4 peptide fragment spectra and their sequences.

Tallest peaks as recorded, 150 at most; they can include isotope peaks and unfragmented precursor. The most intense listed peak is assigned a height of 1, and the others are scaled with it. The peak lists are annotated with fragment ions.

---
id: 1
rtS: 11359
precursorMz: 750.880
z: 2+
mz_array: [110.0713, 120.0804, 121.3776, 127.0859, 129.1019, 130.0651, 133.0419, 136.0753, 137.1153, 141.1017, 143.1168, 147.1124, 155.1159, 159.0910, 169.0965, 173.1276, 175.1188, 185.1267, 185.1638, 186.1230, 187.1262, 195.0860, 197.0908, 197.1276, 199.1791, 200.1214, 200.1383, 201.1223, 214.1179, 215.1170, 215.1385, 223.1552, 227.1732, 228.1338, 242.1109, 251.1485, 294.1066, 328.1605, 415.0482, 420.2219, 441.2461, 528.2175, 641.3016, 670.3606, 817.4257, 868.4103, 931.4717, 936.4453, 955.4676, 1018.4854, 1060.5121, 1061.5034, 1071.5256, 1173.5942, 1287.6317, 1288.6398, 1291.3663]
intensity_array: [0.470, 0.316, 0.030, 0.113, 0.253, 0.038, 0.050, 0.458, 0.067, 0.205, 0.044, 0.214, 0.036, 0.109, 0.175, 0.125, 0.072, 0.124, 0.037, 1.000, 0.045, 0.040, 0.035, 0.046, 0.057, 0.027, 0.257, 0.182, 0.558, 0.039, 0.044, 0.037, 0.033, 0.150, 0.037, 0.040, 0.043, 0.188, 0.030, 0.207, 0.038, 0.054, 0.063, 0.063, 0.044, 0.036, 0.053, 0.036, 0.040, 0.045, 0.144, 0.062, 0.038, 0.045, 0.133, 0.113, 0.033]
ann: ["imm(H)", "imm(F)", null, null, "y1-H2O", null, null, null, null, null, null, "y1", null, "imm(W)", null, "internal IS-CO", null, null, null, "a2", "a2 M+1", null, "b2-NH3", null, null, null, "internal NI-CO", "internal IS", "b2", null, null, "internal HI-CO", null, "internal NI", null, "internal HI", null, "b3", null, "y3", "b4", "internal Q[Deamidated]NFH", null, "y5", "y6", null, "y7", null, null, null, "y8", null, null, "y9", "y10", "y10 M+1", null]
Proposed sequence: NVNIQ[Deamidated]NFHISWK
Match confidence: 98%
Calculated mass: 1499.7521 Da
Explained intensity: 69%
Bonds covered: 8 of 11
Measured neutral mass: 1499.745 Da
Residues the ladder does not order: N1-V2, H8-I9, S10-W11

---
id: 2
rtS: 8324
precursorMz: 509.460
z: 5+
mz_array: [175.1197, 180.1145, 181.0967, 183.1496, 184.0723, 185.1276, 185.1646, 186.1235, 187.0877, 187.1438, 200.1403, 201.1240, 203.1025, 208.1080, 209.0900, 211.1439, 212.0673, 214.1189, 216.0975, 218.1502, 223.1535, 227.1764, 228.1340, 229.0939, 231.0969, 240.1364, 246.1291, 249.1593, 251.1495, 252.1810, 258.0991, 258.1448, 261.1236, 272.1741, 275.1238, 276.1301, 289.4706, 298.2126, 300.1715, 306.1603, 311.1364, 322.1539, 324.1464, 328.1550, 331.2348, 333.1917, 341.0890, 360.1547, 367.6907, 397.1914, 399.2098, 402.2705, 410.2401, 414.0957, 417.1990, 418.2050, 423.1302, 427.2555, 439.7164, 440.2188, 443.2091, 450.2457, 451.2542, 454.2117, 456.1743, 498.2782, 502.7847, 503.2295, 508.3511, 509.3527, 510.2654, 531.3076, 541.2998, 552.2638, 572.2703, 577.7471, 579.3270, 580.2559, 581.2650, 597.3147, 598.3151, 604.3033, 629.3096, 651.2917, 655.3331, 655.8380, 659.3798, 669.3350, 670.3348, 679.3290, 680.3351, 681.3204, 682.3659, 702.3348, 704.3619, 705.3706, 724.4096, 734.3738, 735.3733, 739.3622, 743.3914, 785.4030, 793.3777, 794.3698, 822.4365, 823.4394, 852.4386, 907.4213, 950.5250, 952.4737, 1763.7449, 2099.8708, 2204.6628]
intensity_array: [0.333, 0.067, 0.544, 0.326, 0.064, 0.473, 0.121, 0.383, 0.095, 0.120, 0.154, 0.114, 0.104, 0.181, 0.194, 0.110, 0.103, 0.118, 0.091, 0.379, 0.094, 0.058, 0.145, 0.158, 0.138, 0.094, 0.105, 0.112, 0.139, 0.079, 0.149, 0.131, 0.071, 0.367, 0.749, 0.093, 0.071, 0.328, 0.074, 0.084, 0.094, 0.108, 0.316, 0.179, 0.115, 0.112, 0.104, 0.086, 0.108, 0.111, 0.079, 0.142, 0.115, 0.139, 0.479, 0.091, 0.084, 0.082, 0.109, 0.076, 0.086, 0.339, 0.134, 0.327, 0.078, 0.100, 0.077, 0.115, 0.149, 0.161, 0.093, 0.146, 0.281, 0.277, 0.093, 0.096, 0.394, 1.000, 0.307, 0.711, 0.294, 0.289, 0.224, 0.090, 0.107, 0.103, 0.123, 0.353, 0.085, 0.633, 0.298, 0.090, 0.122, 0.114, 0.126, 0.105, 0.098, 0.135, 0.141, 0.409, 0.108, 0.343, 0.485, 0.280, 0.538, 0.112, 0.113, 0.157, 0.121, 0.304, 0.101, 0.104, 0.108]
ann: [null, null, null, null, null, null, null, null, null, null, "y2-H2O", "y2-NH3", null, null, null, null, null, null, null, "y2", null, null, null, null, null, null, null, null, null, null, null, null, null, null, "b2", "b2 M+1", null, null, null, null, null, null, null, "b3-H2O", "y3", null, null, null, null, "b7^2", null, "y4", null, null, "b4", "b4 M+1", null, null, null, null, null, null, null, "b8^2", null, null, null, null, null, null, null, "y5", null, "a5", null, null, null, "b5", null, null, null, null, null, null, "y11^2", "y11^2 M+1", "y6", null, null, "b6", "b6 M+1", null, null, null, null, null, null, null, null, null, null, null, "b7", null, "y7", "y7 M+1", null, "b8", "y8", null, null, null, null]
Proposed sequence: HHAAYVNNLNVTEEKYQEALAK via the M+1 peak
Match confidence: 90%
Calculated mass: 2541.2612 Da
Explained intensity: 32%
Bonds covered: 14 of 21
Measured neutral mass: 2542.264 Da (M+1 peak)
Residues the ladder does not order: L9-V11, T12-E14, A21-K22

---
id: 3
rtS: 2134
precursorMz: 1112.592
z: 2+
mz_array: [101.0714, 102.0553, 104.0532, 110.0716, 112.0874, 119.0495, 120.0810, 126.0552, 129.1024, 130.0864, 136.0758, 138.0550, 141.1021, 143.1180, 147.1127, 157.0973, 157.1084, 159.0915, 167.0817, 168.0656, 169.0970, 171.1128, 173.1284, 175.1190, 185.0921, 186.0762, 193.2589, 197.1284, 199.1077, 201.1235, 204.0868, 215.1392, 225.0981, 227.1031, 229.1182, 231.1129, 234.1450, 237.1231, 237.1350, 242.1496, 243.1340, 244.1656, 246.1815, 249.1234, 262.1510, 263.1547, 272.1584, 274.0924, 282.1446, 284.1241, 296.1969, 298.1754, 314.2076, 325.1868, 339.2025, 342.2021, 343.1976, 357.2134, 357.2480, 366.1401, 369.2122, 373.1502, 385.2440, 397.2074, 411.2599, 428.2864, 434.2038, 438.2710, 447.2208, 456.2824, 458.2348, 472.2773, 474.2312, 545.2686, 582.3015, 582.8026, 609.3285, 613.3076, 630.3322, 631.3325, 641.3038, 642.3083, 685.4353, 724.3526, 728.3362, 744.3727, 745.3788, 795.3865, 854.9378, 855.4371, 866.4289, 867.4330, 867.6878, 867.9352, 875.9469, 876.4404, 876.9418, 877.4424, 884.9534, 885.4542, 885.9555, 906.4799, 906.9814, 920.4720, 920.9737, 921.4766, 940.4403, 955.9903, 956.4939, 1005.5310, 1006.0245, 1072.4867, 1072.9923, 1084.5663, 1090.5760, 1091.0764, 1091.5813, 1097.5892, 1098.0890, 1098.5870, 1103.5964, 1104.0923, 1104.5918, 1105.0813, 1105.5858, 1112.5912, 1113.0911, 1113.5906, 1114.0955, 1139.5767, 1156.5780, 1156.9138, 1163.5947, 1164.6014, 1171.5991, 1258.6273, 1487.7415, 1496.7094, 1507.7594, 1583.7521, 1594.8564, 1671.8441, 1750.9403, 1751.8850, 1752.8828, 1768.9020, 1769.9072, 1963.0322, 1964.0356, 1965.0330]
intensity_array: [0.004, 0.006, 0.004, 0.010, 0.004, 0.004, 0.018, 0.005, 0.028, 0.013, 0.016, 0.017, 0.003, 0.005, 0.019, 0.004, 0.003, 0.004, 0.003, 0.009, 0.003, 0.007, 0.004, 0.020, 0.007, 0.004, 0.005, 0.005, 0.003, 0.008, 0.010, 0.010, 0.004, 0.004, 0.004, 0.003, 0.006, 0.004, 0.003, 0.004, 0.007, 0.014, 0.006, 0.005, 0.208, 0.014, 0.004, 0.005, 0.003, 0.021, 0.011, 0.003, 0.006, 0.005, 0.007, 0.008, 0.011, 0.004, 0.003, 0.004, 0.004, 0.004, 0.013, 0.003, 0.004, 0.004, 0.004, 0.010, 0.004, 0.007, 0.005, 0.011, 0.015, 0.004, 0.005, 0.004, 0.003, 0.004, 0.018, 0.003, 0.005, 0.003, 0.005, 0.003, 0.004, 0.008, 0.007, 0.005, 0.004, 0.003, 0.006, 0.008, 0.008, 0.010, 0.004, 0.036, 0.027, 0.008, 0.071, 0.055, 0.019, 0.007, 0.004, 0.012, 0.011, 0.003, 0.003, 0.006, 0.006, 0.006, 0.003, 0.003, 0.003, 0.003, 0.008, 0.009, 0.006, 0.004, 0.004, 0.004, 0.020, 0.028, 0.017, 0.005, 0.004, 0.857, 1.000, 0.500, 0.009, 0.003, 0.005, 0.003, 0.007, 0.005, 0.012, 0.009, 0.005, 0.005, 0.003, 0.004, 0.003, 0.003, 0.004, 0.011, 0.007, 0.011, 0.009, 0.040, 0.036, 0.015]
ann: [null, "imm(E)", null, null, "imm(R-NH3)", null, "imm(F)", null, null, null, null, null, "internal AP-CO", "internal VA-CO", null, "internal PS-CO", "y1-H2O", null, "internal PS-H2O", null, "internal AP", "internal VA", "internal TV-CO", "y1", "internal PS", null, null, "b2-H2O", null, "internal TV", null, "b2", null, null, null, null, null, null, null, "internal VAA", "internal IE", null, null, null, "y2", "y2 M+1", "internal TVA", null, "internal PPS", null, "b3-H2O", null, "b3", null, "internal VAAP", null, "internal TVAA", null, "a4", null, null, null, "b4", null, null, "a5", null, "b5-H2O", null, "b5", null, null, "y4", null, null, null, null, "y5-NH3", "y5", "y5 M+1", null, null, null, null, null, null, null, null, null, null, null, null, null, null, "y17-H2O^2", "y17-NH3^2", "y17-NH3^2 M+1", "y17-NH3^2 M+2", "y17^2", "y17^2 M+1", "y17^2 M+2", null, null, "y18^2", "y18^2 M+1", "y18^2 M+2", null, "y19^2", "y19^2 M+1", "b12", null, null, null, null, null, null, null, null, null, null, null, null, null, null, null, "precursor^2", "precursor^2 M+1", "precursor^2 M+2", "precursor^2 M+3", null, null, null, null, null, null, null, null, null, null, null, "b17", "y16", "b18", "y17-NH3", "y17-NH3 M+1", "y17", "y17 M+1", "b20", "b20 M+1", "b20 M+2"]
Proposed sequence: LTVAAPPSGGPGFLSIERPDSR
Match confidence: 90%
Calculated mass: 2223.1648 Da
Explained intensity: 85%
Bonds covered: 10 of 21
Measured neutral mass: 2223.169 Da
Residues the ladder does not order: L1-T2, P7-G12, F13-E17, P19-D20

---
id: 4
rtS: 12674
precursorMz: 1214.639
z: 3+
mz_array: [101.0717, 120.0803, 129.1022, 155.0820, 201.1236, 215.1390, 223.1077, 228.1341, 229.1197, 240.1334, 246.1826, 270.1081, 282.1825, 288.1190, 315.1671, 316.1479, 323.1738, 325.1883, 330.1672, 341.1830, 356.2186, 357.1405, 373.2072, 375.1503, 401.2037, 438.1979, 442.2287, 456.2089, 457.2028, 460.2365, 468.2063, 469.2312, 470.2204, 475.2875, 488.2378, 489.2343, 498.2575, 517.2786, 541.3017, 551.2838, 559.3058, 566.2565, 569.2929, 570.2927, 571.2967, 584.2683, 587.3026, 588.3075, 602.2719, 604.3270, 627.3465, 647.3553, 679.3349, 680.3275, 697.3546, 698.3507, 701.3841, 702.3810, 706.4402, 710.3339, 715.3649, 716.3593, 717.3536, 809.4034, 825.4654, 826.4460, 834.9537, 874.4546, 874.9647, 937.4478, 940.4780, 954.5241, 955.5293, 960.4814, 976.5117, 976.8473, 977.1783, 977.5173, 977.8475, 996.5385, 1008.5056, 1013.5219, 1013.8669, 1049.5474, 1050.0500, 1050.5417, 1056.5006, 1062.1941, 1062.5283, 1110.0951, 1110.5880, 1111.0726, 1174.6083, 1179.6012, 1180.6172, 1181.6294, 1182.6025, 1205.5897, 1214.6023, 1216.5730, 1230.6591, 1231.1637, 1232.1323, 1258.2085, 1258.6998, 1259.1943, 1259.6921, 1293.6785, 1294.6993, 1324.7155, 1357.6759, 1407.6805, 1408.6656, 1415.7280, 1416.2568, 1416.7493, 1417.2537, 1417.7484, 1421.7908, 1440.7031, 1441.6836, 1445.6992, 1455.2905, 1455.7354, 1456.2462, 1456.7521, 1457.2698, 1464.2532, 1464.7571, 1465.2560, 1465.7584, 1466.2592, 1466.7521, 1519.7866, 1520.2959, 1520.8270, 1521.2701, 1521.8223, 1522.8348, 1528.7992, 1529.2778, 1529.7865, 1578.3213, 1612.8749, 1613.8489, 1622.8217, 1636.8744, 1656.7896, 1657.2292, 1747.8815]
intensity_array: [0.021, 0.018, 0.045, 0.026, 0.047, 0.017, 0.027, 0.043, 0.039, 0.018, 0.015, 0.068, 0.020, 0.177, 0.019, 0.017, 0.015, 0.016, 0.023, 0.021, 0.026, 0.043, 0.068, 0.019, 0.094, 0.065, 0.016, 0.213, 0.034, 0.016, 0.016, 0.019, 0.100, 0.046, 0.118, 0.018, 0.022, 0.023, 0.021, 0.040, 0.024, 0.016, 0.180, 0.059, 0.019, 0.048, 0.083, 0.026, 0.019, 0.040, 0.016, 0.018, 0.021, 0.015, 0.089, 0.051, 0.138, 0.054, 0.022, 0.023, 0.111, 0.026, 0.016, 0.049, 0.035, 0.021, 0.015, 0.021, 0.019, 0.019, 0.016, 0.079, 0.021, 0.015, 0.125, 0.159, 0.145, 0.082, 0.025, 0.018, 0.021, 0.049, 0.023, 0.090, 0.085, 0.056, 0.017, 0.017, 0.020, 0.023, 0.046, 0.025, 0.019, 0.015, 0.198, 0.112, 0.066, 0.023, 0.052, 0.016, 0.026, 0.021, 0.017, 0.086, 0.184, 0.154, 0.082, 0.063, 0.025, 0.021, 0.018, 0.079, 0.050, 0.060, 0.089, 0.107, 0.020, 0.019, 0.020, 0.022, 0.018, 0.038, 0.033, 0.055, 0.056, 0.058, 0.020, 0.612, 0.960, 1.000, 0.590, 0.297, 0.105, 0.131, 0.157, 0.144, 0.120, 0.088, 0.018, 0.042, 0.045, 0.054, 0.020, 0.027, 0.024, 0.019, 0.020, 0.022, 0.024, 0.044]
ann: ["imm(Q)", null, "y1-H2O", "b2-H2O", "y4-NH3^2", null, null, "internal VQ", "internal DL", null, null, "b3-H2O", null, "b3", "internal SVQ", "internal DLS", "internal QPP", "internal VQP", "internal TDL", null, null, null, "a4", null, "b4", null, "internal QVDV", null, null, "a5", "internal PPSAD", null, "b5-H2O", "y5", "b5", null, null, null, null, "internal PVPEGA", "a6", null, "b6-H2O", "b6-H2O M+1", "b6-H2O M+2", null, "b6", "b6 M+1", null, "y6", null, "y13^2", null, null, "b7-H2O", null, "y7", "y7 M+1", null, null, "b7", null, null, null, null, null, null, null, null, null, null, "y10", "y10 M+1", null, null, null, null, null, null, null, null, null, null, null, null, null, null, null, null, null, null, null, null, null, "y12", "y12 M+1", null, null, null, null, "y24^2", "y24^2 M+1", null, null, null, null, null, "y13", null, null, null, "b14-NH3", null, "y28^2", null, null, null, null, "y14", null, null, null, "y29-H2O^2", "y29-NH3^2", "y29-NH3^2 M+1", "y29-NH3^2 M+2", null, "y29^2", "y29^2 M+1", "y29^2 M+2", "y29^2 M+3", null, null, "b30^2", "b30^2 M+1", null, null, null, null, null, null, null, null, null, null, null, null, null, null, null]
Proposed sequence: ATDLSVQPPSADLEVQAGQVDVKLPEGPVPEGASLK
Match confidence: 90%
Calculated mass: 3640.8836 Da
Explained intensity: 59%
Bonds covered: 14 of 35
Measured neutral mass: 3640.895 Da
Residues the ladder does not order: A1-D3, P9-D12, L13-V22, P25-E26, G27-V29, G32-K36

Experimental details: Derived from Homo sapiens. For digestion, trypsin was used. Fragmentation type: HCD.